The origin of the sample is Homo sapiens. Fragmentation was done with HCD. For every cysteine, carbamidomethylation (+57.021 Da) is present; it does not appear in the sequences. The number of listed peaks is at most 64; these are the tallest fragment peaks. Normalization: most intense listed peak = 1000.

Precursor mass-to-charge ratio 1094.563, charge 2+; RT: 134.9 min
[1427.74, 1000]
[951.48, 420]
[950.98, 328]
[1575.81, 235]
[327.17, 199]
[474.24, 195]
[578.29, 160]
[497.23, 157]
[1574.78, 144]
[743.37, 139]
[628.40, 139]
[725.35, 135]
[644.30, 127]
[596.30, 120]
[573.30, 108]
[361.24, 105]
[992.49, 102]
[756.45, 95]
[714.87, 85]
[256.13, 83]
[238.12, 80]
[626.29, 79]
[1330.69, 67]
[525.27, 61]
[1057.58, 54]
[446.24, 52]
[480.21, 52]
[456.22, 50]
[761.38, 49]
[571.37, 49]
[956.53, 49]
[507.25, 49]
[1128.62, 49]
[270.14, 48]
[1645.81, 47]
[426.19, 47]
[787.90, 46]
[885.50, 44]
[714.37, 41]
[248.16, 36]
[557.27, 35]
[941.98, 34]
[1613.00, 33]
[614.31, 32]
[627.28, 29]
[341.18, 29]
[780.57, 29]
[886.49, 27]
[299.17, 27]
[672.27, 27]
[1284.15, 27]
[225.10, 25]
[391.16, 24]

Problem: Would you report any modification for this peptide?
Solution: No, none to report.

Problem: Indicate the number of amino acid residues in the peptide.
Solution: The peptide has 22 residues.

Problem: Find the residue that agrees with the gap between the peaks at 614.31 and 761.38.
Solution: The gap comes to 147.07. The residue that fits is phenylalanine (F), residue mass 147.07.

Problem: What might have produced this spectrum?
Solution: VSTPSAAFPSDATAEQGPILTK
Chance of being right: 0.99

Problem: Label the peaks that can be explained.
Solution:
- 248.16: y2
- 361.24: y3
- 571.37: y5
- 628.40: y6
- 756.45: y7
- 885.50: y8
- 956.53: y9
- 1057.58: y10
- 1128.62: y11
- 1330.69: y13
- 1427.74: y14
- 714.37: y14^2
- 1574.78: y15
- 787.90: y15^2
- 1645.81: y16
- 950.98: y19^2
- 614.31: b7
- 761.38: b8
- 941.98: y19-H2O^2
- 992.49: y20-H2O^2
- 270.14: b3-H2O
- 525.27: b6-H2O
- 596.30: b7-H2O
- 743.37: b8-H2O
- 238.12: int. PSA-H2O
- 256.13: int. PSA
- 327.17: int. PSAA
- 951.48: y19^2 isotope

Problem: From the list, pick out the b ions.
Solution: b7 and b8.

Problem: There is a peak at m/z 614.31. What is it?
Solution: That peak, m/z 614.31, is b7: the first 7 residues (VSTPSAA), charge 1+.

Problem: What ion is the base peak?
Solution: m/z 1427.74 is assigned as y14, that is, the last 14 residues (PSDATAEQGPILTK), charge 1+.

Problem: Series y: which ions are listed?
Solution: y2, y3, y5, y6, y7, y8, y9, y10, y11, y13, y14, y15, y16 and y19.